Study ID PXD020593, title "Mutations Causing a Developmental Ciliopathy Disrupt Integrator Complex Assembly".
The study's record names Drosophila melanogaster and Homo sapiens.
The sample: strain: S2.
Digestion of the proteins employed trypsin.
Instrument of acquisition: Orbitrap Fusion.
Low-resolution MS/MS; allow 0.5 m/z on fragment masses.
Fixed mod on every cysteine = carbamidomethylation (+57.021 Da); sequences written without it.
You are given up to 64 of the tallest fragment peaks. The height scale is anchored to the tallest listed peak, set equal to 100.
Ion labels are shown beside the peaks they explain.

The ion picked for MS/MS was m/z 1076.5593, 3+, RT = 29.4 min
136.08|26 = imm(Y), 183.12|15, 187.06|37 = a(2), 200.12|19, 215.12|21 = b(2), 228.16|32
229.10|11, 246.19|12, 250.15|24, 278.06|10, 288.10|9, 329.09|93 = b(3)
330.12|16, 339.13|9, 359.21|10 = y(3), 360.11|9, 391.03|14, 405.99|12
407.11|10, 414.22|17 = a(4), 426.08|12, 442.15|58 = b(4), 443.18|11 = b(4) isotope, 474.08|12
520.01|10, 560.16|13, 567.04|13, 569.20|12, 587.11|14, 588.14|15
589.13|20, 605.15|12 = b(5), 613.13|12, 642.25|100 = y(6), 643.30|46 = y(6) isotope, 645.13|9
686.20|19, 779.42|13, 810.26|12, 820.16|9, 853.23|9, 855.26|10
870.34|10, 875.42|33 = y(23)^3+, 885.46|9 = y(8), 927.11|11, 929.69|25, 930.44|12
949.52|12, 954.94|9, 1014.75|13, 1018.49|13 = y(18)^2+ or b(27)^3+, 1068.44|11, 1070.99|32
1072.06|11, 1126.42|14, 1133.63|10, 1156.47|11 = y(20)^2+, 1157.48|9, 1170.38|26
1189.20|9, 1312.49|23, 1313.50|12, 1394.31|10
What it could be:
1) TINLYPLTNYTFGTKEPLFEKDPSVPSR [90%]
Elemental formula: C149H227N35O45; Theoretical neutral mass: 3226.6550 Da; Mass error: +0.3 ppm; Protein: Cleavage and polyadenylation specificity factor subunit 5 (Cpsf5, Q0E8G6); Protein positions: 46-73; Precursor neutral mass: 3226.656 Da; Stretches of unproven order: T1-I2, P6-T8, N9-E20, K21-D22, P23-V25, P26-R28